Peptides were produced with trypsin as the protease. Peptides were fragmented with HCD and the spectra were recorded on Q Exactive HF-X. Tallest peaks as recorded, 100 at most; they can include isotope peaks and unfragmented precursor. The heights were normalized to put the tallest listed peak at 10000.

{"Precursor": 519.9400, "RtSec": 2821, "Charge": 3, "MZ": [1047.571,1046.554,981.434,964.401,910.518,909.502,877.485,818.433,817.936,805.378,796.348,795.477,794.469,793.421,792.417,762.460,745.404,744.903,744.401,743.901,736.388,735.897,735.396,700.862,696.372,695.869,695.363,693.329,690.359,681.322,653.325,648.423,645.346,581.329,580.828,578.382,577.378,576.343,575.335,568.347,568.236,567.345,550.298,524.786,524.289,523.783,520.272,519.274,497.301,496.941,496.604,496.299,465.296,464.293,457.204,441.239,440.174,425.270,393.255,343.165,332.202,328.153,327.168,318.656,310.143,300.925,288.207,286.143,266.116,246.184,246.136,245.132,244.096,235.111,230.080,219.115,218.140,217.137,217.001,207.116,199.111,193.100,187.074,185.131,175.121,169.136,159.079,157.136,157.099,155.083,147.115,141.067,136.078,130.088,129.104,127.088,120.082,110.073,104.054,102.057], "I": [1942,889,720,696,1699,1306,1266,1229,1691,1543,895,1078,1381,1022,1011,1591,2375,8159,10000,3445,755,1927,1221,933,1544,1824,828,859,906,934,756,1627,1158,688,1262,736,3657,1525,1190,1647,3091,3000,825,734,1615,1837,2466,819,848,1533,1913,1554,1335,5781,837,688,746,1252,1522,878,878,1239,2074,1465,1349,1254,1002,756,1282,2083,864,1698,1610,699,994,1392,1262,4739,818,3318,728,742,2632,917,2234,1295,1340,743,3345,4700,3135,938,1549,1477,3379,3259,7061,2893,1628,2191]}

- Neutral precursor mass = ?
  Mass (neutral) 1556.798 Da, computed as (m/z − 1.00728) × 3.

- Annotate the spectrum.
  147.12 [y1], 246.18 [y2], 393.26 [y3], 464.29 [y4], 577.38 [y5], 648.42 [y6], 762.46 [y7], 877.49 [y8], 440.17 [b4], 568.24 [b5], 681.32 [b6], 796.35 [b7], 981.43 [b9], 129.10 [y1-H2O], 130.09 [y1-NH3], 964.40 [b9-NH3], 653.33 [a6], 332.20 [int. IAF], 104.05 [Imm-M], 110.07 [Imm-H], 120.08 [Imm-F], 465.30 [y4 M+1], 578.38 [y5 M+1]

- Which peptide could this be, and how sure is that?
  MGHNQLDNAIAFVK [almost certain, 99%]
Another precursor seems to contribute: VGEGPFPTELHDNIAAHIR (4+, m/z 519.02): 157.10 [b2], 175.12 [y1], 286.14 [b3], 288.21 [y2], 343.17 [b4], 425.27 [y3], 567.35 [y5], 794.47 [y7], 909.50 [y8], 1046.55 [y9]